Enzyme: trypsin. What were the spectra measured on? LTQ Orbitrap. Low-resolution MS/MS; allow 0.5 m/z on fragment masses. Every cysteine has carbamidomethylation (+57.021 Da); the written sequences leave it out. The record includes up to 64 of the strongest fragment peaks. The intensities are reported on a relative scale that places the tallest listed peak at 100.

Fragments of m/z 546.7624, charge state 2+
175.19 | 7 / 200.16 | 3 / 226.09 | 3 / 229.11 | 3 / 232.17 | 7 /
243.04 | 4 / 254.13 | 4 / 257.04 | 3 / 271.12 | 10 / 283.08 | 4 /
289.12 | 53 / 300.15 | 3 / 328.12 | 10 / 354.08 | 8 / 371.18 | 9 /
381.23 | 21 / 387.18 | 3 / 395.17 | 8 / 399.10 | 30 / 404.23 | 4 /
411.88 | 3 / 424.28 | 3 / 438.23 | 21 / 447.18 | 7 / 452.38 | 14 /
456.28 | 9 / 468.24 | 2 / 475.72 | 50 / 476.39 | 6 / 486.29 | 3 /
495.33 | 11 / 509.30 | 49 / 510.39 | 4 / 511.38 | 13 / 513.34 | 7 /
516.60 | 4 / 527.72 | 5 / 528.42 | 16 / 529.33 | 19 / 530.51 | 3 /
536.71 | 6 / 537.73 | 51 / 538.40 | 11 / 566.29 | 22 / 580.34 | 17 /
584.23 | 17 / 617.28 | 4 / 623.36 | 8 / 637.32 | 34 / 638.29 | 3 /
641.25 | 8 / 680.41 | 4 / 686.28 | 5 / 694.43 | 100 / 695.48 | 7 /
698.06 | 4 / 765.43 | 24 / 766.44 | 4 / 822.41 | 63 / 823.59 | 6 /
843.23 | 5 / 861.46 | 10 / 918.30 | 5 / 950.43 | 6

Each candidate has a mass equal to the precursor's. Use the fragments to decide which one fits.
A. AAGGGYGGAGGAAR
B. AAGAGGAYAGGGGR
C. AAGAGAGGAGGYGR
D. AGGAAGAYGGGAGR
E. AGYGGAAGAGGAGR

The answer is C, AAGAGAGGAGGYGR.

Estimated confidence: very high
Fragment matches: 175.19 (y_1), 200.16 (b_3), 232.17 (y_2), 271.12 (b_4), 300.15 (a_5), 328.12 (b_5), 371.18 (a_6), 381.23 (b_6-18), 395.17 (y_3), 399.10 (b_6), 411.88 (y_10(2+)), 438.23 (b_7-18), 452.38 (y_4), 456.28 (b_7), 475.72 (y_12(2+)), 495.33 (b_8-18), 509.30 (y_5), 510.39 (y_5 iso1), 511.38 (y_13(2+)), 513.34 (b_8), 537.73 (precursor-18(2+)), 566.29 (b_9-18), 580.34 (y_6), 584.23 (b_9), 623.36 (b_10-18), 637.32 (y_7), 638.29 (y_7 iso1), 641.25 (b_10), 680.41 (b_11-18), 694.43 (y_8), 695.48 (y_8 iso1), 765.43 (y_9), 766.44 (y_9 iso1), 822.41 (y_10), 823.59 (y_10 iso1), 861.46 (b_12), 918.30 (b_13), 950.43 (y_12)